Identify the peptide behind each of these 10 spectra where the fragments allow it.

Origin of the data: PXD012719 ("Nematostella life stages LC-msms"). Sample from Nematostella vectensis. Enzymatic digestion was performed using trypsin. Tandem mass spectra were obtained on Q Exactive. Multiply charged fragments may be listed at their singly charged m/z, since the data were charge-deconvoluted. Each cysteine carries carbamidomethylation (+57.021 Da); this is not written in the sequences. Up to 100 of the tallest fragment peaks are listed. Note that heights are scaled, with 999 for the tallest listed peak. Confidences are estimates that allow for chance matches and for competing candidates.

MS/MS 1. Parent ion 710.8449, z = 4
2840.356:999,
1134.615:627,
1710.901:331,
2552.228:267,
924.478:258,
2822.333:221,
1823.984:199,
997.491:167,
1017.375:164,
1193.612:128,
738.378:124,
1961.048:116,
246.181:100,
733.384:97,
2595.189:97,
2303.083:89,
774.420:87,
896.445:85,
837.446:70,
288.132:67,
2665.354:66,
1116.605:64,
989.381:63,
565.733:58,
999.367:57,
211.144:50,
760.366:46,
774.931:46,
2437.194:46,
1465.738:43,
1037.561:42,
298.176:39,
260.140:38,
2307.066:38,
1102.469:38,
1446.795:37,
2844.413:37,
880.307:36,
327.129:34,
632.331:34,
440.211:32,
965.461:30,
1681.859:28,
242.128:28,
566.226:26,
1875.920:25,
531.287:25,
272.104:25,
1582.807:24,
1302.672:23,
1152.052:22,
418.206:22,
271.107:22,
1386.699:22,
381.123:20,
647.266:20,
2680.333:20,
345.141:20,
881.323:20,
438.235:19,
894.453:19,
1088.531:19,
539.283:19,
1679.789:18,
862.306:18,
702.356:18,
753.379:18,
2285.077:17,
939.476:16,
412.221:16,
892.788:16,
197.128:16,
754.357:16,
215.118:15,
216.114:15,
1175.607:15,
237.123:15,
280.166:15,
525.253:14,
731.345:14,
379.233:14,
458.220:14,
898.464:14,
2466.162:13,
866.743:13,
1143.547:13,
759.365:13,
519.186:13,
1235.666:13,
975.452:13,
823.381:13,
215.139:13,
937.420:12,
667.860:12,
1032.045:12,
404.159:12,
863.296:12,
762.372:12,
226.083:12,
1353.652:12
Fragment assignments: {"246.181": "y2 +VK", "753.379": "y6", "965.461": "y8 +PD", "1446.795": "y12", "774.420": "y13++ +T", "1710.901": "y14 +Y", "1823.984": "y15 +L", "1961.048": "y16 +H", "2437.194": "y20", "2552.228": "y21 +D", "2680.333": "y22 +K", "404.159": "b3 +CKD", "519.186": "b4 +D", "880.307": "b7 +EMT", "1017.375": "b8 +H", "565.733": "b9++ +L", "647.266": "b10++ +Y", "1875.920": "b15", "2303.083": "b19", "1152.052": "b19++", "2466.162": "b20 +Y", "2595.189": "b21 +E", "272.104": "b2-NH3", "862.306": "b7-H2O", "863.296": "b7-NH3", "999.367": "b8-H2O", "2285.077": "b19-H2O", "989.381": "a8", "2840.356": "parent", "327.129": "internal PDN"}
Potential peptides:
* CKDDEMTHLYTLIVRPDNTYEVK: 99%
Formula: C123H194N32O41S2
Theoretical neutral mass: 2839.3521 Da
Protein: Calreticulin (NEMVEDRAFT_v1g61368, A7RK57)
Position in protein: 134-156
Neutral mass: 2839.350 Da

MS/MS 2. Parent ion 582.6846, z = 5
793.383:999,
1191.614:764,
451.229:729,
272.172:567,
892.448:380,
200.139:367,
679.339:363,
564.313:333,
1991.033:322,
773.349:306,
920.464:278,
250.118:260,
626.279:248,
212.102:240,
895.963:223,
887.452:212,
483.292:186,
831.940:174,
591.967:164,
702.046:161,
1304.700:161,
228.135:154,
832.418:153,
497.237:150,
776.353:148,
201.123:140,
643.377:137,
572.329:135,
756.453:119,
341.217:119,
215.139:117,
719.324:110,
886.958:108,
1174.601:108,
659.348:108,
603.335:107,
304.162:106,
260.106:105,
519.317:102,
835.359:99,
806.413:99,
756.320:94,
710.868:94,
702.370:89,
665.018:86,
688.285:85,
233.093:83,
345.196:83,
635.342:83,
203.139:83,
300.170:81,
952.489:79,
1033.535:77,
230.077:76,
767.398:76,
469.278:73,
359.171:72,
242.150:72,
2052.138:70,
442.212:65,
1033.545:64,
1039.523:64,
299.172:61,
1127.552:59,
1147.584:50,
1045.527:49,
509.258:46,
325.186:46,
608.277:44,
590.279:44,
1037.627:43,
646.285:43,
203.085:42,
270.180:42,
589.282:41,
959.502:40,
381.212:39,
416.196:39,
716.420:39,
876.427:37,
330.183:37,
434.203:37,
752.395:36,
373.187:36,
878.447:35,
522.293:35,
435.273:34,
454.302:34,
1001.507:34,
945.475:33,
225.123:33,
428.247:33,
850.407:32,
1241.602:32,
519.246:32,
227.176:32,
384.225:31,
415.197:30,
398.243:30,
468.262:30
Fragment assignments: {"304.162": "y2 +ER", "451.229": "y3 +F", "564.313": "y4 +I", "679.339": "y5 +D", "793.383": "y6 +N", "892.448": "y7 +V", "1039.523": "y8 +F", "228.135": "b2 +QV", "434.203": "y3-NH3", "776.353": "y6-NH3", "359.171": "b7-H2O++", "200.139": "a2", "260.106": "internal AMG", "373.187": "internal AMGI"}
Potential peptides:
* QVHPDTGISSKAMGIM[+15.9949]NSFVNDIFER: 45%
* QVHPDTGISSKAM[+15.9949]GIMNSFVNDIFER: 40%
Same sequence; the site is what is uncertain.
Neutral mass: 2908.387 Da

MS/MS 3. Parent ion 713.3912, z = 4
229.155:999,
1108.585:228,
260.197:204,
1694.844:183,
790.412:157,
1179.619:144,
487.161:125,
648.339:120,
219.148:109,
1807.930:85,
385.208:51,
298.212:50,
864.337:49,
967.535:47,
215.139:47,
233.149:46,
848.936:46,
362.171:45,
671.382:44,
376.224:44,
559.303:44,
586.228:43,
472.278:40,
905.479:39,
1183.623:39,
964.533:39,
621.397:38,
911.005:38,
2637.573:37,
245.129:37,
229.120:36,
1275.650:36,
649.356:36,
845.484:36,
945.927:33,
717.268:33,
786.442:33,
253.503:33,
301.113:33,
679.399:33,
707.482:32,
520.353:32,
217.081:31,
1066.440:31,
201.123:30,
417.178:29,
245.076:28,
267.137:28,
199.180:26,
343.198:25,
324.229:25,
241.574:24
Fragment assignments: {"260.197": "y2 +IK", "472.278": "y4 +PD", "559.303": "y5 +S", "786.442": "y8 +GGL", "648.339": "y12++", "790.412": "y15++ +GQV", "1694.844": "y16 +D", "1807.930": "y17 +I", "362.171": "b3 +VFD", "385.208": "y8-NH3++", "905.479": "y9-H2O", "671.382": "b6-H2O", "219.148": "a2", "298.212": "internal AII", "301.113": "internal DGQ", "343.198": "internal TVAA"}
Potential peptides:
* VFDLLTVAAIIDGQVLCVHGGLSPDIK: 90%
Formula: C129H212N32O38S
Theoretical neutral mass: 2849.5361 Da
Neutral mass: 2849.536 Da

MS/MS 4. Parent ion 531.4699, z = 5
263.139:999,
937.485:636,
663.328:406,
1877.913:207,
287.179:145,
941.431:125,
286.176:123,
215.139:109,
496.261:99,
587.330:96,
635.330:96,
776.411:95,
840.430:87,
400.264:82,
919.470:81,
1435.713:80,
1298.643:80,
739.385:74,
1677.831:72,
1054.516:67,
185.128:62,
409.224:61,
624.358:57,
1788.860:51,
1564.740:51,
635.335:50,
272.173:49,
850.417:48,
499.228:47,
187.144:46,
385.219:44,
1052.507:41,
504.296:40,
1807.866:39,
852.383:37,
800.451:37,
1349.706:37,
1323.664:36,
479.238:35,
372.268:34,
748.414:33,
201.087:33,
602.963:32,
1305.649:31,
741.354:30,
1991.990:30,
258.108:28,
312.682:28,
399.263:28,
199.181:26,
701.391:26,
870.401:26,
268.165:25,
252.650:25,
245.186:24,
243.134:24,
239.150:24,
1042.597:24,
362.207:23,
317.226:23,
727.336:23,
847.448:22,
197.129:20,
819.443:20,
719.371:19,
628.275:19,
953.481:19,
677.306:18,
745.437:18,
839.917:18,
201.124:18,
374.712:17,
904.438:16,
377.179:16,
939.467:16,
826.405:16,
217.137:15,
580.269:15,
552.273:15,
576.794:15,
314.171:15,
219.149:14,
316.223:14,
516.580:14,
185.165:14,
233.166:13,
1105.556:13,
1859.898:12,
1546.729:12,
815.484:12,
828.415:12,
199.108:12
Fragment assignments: {"272.173": "y2 +PR", "496.261": "y4 +SH", "624.358": "y5 +K", "312.682": "y5++", "739.385": "y6 +D", "840.430": "y7 +T", "937.485": "y8 +P", "1052.507": "y9 +D", "1298.643": "y11 +FV", "1435.713": "y12 +H", "479.238": "y12+++", "1564.740": "y13 +E", "1677.831": "y14 +I", "602.963": "y15+++ +E", "1877.913": "y16 +A", "939.467": "y16++", "385.219": "b3 +VRE", "663.328": "b5 +FM", "776.411": "b6 +L", "847.448": "b7 +A", "919.470": "y8-H2O", "1546.729": "y13-H2O", "1788.860": "y15-H2O", "1859.898": "y16-H2O", "239.150": "b2-NH3", "850.417": "b14-NH3++", "635.330": "a5", "748.414": "a6", "185.128": "internal LA", "199.108": "internal PT", "201.087": "internal AE", "215.139": "internal EI-CO", "243.134": "internal EI", "314.171": "internal LAE", "499.228": "internal HFVD"}
Potential peptides:
* VREFMLAEIEHFVDPTDKSHPR: 99%
Formula: C118H181N33O35S
Theoretical neutral mass: 2652.3119 Da
Protein: Glycine--tRNA ligase (NEMVEDRAFT_v1g162025, A7RRU7)
Position in protein: 289-310
Neutral mass: 2652.313 Da

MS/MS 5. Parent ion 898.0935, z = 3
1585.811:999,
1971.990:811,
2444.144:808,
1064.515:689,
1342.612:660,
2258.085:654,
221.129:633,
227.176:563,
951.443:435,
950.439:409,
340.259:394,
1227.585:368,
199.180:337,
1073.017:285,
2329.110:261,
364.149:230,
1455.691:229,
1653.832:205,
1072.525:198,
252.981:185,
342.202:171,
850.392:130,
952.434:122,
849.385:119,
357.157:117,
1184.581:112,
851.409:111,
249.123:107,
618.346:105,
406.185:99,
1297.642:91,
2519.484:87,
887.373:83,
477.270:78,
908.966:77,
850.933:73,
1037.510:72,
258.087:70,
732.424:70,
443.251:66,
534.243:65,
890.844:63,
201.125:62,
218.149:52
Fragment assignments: {"1585.811": "y13", "1971.990": "y17", "1072.525": "y19++ +GD", "2258.085": "y20 +N", "2329.110": "y21 +A", "2444.144": "y22 +D", "249.123": "b2 +TF", "364.149": "b3 +D", "221.129": "a2", "201.125": "internal LS"}
Potential peptides:
* TFDANGDGTIDFREFICALSVTSR: 90%
Formula: C116H178N32O40S
Theoretical neutral mass: 2691.2599 Da
Neutral mass: 2691.259 Da

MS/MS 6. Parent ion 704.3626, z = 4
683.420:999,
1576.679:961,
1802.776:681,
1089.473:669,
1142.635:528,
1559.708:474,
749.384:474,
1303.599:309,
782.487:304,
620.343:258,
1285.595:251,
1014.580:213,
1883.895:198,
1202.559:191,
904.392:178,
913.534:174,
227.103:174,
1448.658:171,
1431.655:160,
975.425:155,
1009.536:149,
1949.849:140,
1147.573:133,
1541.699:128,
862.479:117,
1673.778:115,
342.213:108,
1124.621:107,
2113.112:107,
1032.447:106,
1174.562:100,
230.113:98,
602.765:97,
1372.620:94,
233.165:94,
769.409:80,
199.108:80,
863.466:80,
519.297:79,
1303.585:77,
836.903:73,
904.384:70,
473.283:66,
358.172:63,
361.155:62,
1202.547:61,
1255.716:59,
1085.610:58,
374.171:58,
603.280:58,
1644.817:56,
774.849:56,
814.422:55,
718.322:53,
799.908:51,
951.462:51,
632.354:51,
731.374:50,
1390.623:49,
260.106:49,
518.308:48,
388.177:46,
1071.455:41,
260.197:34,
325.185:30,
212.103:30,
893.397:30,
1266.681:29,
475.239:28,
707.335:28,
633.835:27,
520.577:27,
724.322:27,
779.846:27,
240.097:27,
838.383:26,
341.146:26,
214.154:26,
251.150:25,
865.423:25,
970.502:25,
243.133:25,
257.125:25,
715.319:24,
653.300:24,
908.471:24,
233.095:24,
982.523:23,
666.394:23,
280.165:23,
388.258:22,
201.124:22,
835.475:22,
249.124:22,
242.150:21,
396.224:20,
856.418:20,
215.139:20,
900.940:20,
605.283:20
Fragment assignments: {"473.283": "y4", "683.420": "y6 +PL", "342.213": "y6++", "782.487": "y7 +V", "913.534": "y8 +M", "1014.580": "y9 +T", "1085.610": "y10 +A", "1142.635": "y11 +G", "1255.716": "y12 +I", "475.239": "b4", "718.322": "b6 +QD", "388.177": "b7++ +G", "904.392": "b8 +E", "975.425": "b9 +A", "1032.447": "b10 +G", "1089.473": "b11 +G", "1202.559": "b12 +I", "1303.599": "b13 +T", "1431.655": "b14 +Q", "1559.708": "b15 +Q", "520.577": "b15+++", "836.903": "b16++ +I", "865.423": "b17++ +G", "900.940": "b18++ +A", "951.462": "b19++ +T", "666.394": "y6-NH3", "1124.621": "y11-H2O", "1071.455": "b11-H2O", "1285.595": "b13-H2O", "707.335": "b14-H2O++", "1541.699": "b15-H2O", "856.418": "b17-H2O++", "1883.895": "b19-H2O", "1174.562": "a12", "212.103": "internal TQ-H2O", "214.154": "internal QI-CO", "215.139": "internal IT", "230.113": "internal TQ", "233.095": "internal TM", "242.150": "internal QI", "257.125": "internal QQ", "325.185": "internal PLN", "358.172": "internal TQQ", "361.155": "internal GATM", "396.224": "internal PLNA"}
Potential peptides:
* HTHVQDGEAGGITQQIGATMVPLNAIR: 99%
Formula: C119H196N38O39S
Theoretical neutral mass: 2813.4243 Da
Protein: Tr-type G domain-containing protein (NEMVEDRAFT_v1g26323, A7SBA1)
Position in protein: 40-66
Neutral mass: 2813.421 Da

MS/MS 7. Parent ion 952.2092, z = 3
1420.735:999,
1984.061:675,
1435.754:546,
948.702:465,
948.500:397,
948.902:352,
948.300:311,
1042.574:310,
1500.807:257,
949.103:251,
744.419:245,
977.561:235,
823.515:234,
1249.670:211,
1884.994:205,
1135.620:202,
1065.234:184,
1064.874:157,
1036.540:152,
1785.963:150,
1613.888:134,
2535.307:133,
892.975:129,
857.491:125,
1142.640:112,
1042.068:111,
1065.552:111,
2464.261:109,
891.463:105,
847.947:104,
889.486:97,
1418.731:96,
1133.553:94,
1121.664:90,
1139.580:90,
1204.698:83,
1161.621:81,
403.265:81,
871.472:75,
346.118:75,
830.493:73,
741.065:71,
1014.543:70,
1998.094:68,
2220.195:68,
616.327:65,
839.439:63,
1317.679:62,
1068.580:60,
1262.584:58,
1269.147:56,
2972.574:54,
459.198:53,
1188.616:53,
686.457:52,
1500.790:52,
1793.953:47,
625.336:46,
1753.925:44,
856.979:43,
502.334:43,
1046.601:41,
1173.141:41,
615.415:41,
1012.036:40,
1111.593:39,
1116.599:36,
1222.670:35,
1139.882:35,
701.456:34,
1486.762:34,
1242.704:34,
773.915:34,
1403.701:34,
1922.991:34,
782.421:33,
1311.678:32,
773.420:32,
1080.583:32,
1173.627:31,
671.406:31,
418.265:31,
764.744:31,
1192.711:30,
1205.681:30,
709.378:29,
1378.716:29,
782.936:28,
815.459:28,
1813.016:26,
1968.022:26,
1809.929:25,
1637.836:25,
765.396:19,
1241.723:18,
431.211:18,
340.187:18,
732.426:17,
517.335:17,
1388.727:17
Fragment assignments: {"744.419": "y6", "857.491": "y7 +L", "1142.640": "y9 +VW", "1241.723": "y10 +V", "1012.036": "y17++", "1080.583": "y18++ +H", "1046.601": "b10", "1161.621": "b11 +D", "1500.807": "b14 +PIE", "1613.888": "b15 +I", "856.979": "b16++ +V", "1998.094": "b18 +VW"}
Potential peptides:
* AQLVVIAHDVDPIEIVVWLPALCRK: 90%
Formula: C132H216N34O34S
Theoretical neutral mass: 2853.5939 Da
Protein: 60S ribosomal protein L7a (NEMVEDRAFT_v1g236492, A7RN14)
Position in protein: 152-176
Neutral mass: 2853.606 Da

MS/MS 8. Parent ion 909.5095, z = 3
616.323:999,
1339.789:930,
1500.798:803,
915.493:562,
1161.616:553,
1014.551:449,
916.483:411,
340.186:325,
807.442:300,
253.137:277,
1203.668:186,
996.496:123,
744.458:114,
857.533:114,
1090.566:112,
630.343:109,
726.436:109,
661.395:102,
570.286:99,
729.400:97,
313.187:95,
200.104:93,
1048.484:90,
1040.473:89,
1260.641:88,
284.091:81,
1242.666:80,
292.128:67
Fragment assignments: {"616.323": "y5", "729.400": "y6 +L", "915.493": "y7 +W", "1014.551": "y8 +V", "200.104": "b2 +AQ", "313.187": "b3 +L", "1161.616": "b11", "1500.798": "b14 +PIE", "807.442": "b15++ +I", "340.186": "internal PIE"}
Potential peptides:
* AQLVVIAHDVDPIEIVVWLPALCR: 90%
Formula: C126H204N32O33S
Theoretical neutral mass: 2725.4989 Da
Protein: 60S ribosomal protein L7a (NEMVEDRAFT_v1g236492, A7RN14)
Position in protein: 152-175
Neutral mass: 2725.507 Da

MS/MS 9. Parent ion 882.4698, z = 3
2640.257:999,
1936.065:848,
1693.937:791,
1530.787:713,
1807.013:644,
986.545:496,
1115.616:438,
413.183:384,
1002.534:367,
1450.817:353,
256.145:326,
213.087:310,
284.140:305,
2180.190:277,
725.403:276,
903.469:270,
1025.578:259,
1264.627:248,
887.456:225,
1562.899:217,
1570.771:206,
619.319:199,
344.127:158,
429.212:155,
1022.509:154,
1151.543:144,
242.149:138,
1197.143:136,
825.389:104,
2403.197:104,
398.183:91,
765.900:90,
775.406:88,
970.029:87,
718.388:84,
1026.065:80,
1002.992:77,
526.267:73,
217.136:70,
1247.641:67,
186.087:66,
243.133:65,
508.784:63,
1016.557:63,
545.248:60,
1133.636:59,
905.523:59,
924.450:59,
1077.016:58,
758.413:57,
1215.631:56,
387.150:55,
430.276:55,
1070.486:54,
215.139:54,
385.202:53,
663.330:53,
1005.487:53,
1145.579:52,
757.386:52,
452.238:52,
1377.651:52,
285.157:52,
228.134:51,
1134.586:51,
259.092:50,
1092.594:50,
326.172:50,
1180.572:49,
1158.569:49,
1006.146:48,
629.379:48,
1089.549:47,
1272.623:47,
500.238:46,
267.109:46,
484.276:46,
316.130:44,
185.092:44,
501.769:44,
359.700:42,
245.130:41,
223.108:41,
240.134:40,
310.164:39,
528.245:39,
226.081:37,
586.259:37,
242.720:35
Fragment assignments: {"663.330": "y5", "986.545": "y8 +PLL", "1133.636": "y9 +F", "1247.641": "y10 +N", "1530.787": "y12 +PW", "765.900": "y12++", "267.109": "b2 +HE", "619.319": "b6", "310.164": "b6++", "718.388": "b7 +V", "359.700": "b7++", "775.406": "b8 +G", "903.469": "b9 +Q", "452.238": "b9++", "1002.534": "b10 +V", "501.769": "b10++", "1115.616": "b11 +I", "757.386": "b8-H2O", "285.157": "internal VGQ", "326.172": "internal EPV", "398.183": "internal PWN", "545.248": "internal PWNF"}
Potential peptides:
* HEPVGVVGQVIPWNFPLLMQAWK: 99%
Formula: C127H189N31O29S
Theoretical neutral mass: 2644.3988 Da
Protein: Aldehyde dehydrogenase domain-containing protein (NEMVEDRAFT_v1g179476, A7RLS5)
Position in protein: 179-201
Neutral mass: 2644.388 Da

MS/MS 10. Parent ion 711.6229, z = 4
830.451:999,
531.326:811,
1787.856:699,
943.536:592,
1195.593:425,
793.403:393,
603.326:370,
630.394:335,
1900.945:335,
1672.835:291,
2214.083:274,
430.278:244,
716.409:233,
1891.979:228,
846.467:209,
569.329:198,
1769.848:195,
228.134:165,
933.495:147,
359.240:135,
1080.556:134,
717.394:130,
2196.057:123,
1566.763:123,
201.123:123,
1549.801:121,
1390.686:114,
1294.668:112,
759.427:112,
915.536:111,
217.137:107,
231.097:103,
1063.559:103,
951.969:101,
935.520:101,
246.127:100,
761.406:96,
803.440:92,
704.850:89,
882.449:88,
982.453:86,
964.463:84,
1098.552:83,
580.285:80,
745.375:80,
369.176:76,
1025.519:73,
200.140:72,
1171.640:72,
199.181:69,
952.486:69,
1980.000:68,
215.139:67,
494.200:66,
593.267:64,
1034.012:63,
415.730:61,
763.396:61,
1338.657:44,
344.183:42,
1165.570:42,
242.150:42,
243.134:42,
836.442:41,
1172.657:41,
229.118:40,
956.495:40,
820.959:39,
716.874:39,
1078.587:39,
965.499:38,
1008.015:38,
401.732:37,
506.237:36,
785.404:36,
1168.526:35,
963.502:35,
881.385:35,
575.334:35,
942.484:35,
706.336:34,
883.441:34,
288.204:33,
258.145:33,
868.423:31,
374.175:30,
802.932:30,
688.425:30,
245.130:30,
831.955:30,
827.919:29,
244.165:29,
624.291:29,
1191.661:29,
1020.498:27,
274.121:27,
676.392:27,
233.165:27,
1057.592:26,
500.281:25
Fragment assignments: {"288.204": "y2 +LR", "359.240": "y3 +A", "430.278": "y4 +A", "531.326": "y5 +T", "630.394": "y6 +V", "759.427": "y7 +E", "846.467": "y8 +S", "933.495": "y9 +S", "1080.556": "y10 +F", "1195.593": "y11 +D", "1294.668": "y12 +V", "793.403": "y15++ +PGH", "1672.835": "y16 +S", "1787.856": "y17 +D", "1900.945": "y18 +I", "603.326": "b5", "716.409": "b6 +I", "830.451": "b7 +N", "415.730": "b7++", "943.536": "b8 +L", "1171.640": "b10 +ID", "1549.801": "b14", "882.449": "b16++ +VD", "2214.083": "b20", "827.919": "y16-H2O++", "1769.848": "y17-H2O", "1980.000": "b18-H2O", "1034.012": "b19-H2O++", "2196.057": "b20-H2O", "1098.552": "b20-H2O++", "575.334": "a5", "915.536": "a8", "200.140": "internal IN-CO", "201.123": "internal VT", "228.134": "internal IN", "229.118": "internal ID", "506.237": "internal PGHVD"}
Potential peptides:
* ERGFLINLIDSPGHVDFSSEVTAALR: 98%
Formula: C126H199N35O40
Theoretical neutral mass: 2842.4614 Da
Protein: Tr-type G domain-containing protein (NEMVEDRAFT_v1g162182, A7RSB9)
Position in protein: 85-110
Neutral mass: 2842.462 Da